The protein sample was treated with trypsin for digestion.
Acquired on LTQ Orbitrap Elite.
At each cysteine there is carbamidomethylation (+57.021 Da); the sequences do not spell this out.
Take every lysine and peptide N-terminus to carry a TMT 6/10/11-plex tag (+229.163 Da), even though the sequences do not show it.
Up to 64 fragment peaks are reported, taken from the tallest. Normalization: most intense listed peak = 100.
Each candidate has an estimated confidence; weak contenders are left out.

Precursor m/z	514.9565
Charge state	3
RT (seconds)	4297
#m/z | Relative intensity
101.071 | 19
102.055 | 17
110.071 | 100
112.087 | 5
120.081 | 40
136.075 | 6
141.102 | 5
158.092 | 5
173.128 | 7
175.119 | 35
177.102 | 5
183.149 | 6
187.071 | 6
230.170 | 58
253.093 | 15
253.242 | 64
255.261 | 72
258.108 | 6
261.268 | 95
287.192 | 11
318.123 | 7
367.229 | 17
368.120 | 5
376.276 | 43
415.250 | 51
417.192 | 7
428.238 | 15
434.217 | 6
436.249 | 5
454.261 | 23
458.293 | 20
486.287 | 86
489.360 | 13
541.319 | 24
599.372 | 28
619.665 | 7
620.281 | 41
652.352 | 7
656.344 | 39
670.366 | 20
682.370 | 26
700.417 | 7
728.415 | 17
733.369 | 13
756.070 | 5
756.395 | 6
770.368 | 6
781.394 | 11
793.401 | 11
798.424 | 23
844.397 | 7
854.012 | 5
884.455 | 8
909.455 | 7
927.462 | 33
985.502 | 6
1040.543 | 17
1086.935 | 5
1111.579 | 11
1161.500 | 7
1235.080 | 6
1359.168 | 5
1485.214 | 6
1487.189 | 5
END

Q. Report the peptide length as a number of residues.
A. Residue count: 11.

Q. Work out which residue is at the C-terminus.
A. R = arginine.

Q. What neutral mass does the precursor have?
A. Evaluating 3 × (m/z − 1.00728) gives 1541.848 Da.

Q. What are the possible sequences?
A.
#1 GQALEQELNRR | 99%

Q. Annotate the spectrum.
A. 101.071 = Imm-Q, 102.055 = Imm-E, 112.087 = Imm-R-NH3, 158.092 = y1-NH3, 175.119 = y1, 230.170 = intact tag, 287.192 = b1, 415.250 = b2, 428.238 = y3-NH3, 458.293 = a3, 486.287 = b3, 541.319 = y4-NH3, 599.372 = b4, 670.366 = y5-NH3, 700.417 = a5, 728.415 = b5, 798.424 = y6-NH3, 927.462 = y7-NH3, 1040.543 = y8-NH3, 1111.579 = y9-NH3

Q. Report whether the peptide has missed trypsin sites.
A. After R10; 1 in total.

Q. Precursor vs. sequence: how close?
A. The theoretical m/z is 514.9565, which gives an error of 0.0 ppm.

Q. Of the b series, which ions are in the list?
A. b1, b2, b3, b4 and b5.